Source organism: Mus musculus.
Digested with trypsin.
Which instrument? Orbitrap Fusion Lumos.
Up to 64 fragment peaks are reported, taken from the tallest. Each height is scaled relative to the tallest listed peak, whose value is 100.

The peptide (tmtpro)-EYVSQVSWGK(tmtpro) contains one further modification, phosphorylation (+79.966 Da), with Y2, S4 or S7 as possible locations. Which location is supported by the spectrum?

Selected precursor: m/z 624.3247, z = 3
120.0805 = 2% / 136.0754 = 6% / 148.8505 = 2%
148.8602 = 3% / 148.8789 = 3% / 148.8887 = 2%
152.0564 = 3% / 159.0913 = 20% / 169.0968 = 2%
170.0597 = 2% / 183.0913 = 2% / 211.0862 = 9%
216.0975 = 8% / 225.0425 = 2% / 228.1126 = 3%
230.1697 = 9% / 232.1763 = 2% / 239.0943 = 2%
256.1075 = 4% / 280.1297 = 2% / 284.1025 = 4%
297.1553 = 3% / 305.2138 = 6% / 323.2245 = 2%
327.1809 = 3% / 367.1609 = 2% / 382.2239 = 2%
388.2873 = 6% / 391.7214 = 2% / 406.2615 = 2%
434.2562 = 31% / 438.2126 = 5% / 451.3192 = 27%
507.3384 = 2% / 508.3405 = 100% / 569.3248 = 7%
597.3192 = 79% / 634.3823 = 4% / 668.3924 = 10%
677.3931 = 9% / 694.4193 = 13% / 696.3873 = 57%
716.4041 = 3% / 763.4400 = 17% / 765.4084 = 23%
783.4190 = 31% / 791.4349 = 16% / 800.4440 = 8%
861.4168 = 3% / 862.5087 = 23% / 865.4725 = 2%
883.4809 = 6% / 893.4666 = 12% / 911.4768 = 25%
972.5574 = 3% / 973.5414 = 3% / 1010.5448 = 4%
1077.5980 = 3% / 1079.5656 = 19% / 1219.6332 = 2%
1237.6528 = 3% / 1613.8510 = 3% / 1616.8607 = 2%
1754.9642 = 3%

The modified residue is S7: (tmtpro)-EYVSQVS(ph)WGK(tmtpro). The ions b4 at 783.4190, b5 at 911.4768 and b6 at 1010.5448 fit S7 and not S4. Localization to S7 is in line with b2 at 597.3192, b3 at 696.3873 and b4 at 783.4190; localization to Y2 is not.

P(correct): 0.99
Ions assigned:
imm Y	136.0754
imm W	159.0913
SQ internal	216.0975
cleaved tag	305.2138
y4-H3PO4++	382.2239
a1	406.2615
b1	434.2562
y1	451.3192
y2	508.3405
a2	569.3248
b2	597.3192
a3	668.3924
y3-NH3	677.3931
y3	694.4193
b3	696.3873
y4-H3PO4	763.4400
b4-H2O	765.4084
b4	783.4190
y4	861.4168
y5-H3PO4	862.5087
a5	883.4809
b5-H2O	893.4666
b5	911.4768
b6	1010.5448
y7-H3PO4	1077.5980
b7-H3PO4	1079.5656